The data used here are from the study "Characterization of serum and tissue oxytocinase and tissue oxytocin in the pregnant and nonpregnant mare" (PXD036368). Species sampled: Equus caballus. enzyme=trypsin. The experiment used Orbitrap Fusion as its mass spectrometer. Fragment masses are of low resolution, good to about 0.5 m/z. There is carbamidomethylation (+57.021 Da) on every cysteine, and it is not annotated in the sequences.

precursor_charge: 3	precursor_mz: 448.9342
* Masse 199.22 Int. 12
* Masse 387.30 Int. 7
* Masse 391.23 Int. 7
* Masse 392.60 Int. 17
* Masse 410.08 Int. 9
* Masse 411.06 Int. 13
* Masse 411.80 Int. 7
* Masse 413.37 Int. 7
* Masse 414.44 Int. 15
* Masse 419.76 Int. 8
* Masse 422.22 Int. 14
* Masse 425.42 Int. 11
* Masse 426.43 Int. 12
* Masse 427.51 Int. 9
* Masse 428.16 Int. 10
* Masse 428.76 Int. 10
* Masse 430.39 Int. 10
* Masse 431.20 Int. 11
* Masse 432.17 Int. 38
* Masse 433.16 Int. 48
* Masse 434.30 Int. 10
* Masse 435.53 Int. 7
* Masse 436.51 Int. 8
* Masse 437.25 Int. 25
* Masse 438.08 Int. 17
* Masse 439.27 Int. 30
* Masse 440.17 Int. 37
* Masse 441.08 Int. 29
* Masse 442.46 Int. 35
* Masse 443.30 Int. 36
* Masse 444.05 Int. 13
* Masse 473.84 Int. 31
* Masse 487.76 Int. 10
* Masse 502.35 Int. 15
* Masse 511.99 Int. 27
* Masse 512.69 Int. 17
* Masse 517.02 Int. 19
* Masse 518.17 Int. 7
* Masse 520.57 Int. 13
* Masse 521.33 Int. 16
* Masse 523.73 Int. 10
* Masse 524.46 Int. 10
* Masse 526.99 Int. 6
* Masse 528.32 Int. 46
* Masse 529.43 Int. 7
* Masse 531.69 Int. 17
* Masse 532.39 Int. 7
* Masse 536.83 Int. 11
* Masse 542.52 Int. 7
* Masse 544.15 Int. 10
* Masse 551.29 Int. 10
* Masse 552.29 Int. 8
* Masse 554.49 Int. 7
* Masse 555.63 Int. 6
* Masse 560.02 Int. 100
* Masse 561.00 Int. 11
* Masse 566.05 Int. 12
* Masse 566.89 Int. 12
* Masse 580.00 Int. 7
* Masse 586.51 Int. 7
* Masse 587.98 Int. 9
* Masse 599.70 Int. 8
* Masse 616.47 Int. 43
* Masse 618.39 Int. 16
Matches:
* ILDKKGEAVPFK - 0.99
Theoretical neutral mass: 1343.7813 Da | Precursor error: -0.4 ppm | Bond coverage: 5 of 11 | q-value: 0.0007 | Protein: Calcium-transporting ATPase (ATP2B4, A0A9L0R4P2) | Protein's organism: Equus caballus | Precursor neutral mass: 1343.781 Da
Marked peaks:
* 560.02 = y10^2
* 616.47 = y11^2
* 443.30 = precursor-H2O^3
* 502.35 = y9^2
* 199.22 = a2
* 428.16 = b8^2
* 391.23 = y3